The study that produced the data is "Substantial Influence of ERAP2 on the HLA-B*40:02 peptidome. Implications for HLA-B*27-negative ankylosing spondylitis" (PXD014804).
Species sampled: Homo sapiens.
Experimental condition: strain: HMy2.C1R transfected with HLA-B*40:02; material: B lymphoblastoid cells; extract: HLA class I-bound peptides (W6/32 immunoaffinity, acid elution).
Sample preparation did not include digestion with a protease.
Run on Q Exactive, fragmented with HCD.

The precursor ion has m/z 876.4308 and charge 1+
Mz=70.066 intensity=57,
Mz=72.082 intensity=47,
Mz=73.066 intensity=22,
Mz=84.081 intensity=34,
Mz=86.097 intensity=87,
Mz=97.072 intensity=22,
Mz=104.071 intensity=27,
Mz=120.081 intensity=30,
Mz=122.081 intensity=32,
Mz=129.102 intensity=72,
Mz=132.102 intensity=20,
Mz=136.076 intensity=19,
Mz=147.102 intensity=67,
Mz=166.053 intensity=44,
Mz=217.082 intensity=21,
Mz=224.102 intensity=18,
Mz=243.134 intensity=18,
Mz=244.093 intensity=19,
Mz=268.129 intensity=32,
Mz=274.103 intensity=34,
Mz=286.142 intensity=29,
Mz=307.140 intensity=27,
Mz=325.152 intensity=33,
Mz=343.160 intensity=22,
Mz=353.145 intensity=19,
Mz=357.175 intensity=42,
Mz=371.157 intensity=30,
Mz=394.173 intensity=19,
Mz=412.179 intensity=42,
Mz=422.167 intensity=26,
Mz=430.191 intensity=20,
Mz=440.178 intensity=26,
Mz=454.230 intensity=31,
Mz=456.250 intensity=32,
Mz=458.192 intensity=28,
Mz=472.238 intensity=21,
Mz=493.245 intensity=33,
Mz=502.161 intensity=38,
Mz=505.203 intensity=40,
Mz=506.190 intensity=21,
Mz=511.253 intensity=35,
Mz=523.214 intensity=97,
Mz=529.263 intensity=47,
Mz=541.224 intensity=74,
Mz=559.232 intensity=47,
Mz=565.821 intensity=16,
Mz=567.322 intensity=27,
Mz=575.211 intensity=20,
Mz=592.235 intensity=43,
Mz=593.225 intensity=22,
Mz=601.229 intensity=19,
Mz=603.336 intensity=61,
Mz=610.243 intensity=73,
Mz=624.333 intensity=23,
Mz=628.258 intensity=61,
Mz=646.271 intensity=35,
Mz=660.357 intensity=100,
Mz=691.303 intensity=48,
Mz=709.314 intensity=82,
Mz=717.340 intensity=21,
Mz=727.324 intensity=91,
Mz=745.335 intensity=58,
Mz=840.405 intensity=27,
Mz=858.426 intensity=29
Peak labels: 132.102 [y1 +L]; 603.336 [y6]; 660.357 [y7 +G]; 217.082 [b2 +SE]; 274.103 [b3 +G]; 371.157 [b4 +P]; 458.192 [b5 +S]; 559.232 [b6 +T]; 646.271 [b7 +S]; 745.335 [b8 +V]; 353.145 [b4-H2O]; 440.178 [b5-H2O]; 541.224 [b6-H2O]; 628.258 [b7-H2O]; 727.324 [b8-H2O]; 343.160 [a4]; 430.191 [a5]; 717.340 [a8]; 858.426 [p-H2O]; 268.129 [internal PST-H2O]; 286.142 [internal PST]; 472.238 [internal PSTSV]; 70.066 [Imm-P]; 72.082 [Imm-V]; 86.097 [Imm-L/I]
Candidate sequences:
- SEGPSTSVL (prob. 99%)
Molecular formula: C36H61N9O16
Monoisotopic mass: 875.4236 Da
Cleavages seen: 7 of 8
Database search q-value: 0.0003
Protein: Melanoma-associated antigen E1 (MAGEE1, Q9HCI5)